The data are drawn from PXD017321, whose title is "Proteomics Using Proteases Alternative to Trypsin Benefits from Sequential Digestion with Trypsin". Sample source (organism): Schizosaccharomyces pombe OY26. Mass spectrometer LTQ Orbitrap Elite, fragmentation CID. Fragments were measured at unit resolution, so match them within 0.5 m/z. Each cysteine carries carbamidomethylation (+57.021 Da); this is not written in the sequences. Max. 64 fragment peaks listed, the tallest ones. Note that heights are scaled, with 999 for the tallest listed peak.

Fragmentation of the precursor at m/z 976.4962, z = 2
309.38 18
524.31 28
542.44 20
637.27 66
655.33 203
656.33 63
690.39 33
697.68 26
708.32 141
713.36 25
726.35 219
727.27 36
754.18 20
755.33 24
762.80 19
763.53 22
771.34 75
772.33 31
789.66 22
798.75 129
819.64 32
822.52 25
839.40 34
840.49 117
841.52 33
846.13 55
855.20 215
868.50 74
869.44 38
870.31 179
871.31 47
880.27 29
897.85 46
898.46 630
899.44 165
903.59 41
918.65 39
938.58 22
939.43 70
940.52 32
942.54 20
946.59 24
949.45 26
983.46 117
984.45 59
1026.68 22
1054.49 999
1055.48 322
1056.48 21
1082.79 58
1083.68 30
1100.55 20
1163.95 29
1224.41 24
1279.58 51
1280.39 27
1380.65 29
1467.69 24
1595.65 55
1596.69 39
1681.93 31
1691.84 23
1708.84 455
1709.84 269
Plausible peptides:
  DQRGANEVIAPGATSGALPQ (prob. 55%)
  DRQGANEVIAPGATSGALPQ (prob. 45%)
Neutral mass: 1950.978 Da
Ion assignments for the first candidate:
655.33 y7-H2O
726.35 y8-H2O
754.18 b7-NH3
771.34 b7
772.33 b7 isotope
798.75 b17 2+
855.20 y18 2+ or b18 2+
870.31 b8
871.31 b8 isotope
898.46 y10
899.44 y10 isotope
983.46 b9
984.45 b9 isotope
1054.49 b10
1055.48 b10 isotope
1279.58 b13
1280.39 b13 isotope
1380.65 b14
1467.69 b15
1595.65 b17
1596.69 b17 isotope
1708.84 y18
1709.84 y18 isotope